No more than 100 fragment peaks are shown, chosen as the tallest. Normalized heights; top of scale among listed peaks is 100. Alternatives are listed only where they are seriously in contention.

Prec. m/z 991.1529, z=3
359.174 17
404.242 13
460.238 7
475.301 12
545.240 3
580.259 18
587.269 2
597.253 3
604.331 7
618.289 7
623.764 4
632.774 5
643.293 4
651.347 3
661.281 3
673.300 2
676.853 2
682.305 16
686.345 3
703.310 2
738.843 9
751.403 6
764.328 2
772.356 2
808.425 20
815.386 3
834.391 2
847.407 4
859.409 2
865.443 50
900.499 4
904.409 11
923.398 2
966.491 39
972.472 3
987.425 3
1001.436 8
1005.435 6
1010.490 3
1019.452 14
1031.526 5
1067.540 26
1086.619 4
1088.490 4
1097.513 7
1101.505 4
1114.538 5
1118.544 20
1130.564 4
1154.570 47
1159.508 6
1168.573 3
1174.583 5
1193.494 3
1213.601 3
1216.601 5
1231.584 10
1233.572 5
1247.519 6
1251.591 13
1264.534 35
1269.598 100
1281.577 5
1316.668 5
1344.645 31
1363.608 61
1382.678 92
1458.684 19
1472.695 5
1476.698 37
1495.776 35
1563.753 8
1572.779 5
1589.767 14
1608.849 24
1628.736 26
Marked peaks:
ion	m/z
y13	1269.598
y14	1382.678
b13	1363.608
y9	865.443
y12	1154.570
y10	966.491
b14	1476.698
y15	1495.776
b12	1264.534
y11	1067.540
y16	1608.849
y8	808.425
b14-H2O	1458.684
b3	359.174
b15	1589.767
b10	1019.452
y13-H2O	1251.591
b9	904.409
b10-H2O	1001.436
y6	604.331
b6	618.289
b12-NH3	1247.519
y7	751.403
y23-H2O(2+)	1168.573
b8-H2O	815.386
b11	1193.494
Peptide: NMITGTSQADC[+71.0371]AVLIIDSTTGGFEAGISK
Match confidence: fairly confident
Bonds covered: 17 of 28
Stretches of unproven order: N1-I3, T4-T6, S7-A9, E24-K29

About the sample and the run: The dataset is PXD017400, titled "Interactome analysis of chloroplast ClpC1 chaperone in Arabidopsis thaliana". The material is from Arabidopsis thaliana. Sample conditions: material: rosette leaf, StrepTactin affinity eluate. The enzyme used for digestion was trypsin. Spectra from Q Exactive.